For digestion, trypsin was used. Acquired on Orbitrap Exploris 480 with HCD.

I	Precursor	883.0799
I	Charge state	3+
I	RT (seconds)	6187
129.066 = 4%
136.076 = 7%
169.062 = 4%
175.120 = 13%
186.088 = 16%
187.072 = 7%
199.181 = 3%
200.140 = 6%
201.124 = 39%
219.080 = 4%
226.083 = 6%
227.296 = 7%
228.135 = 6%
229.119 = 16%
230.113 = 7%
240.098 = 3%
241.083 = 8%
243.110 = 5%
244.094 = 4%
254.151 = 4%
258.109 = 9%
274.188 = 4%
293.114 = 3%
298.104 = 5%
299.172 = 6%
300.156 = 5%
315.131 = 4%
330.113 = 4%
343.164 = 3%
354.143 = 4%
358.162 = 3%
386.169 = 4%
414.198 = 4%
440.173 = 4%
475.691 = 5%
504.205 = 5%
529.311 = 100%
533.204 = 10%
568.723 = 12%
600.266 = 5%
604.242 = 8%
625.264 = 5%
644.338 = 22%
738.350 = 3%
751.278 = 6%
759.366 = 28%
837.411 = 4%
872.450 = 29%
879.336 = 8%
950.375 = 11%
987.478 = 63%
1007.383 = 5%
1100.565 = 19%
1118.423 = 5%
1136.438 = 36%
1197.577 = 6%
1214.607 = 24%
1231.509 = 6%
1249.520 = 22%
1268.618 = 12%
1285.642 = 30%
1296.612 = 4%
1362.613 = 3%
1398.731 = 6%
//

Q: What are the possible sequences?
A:
1. MSEGQAM(ox)QAGELIANLDLDDPSAVR (0.99)

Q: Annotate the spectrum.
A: 129.066: AG internal | 169.062: EG-H2O internal | 175.120: y1 | 186.088: GQ internal | 187.072: EG internal | 200.140: NL-CO internal | 201.124: LD-CO internal | 219.080: b2 | 228.135: NL internal | 229.119: LD internal | 240.098: AGE-H2O internal | 258.109: AGE internal | 274.188: y2 | 299.172: IAN internal | 300.156: GEL internal | 315.131: EGQ internal | 330.113: b3-H2O | 343.164: NLD internal | 386.169: EGQA internal | 414.198: ANLD internal | 529.311: y5 | 533.204: b5 | 604.242: b6 | 644.338: y6 | 751.278: b7 | 759.366: y7 | 872.450: y8 | 879.336: b8 | 950.375: b9 | 987.478: y9 | 1100.565: y10 | 1118.423: b11-H2O | 1136.438: b11 | 1197.577: y11-NH3 | 1214.607: y11 | 1231.509: b12-H2O | 1249.520: b12 | 1268.618: y12-NH3 | 1285.642: y12 | 1362.613: b13 | 1398.731: y13

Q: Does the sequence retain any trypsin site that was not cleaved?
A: Zero.

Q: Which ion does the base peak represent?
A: The peak at m/z 529.311 comes from y5, that is, the last 5 residues (PSAVR), charge 1+.

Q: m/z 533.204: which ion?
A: m/z 533.204 is labelled b5, which refers to the first 5 residues (MSEGQ), charge 1+.

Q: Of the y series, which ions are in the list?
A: y1, y2, y5, y6, y7, y8, y9, y10, y11, y12 and y13.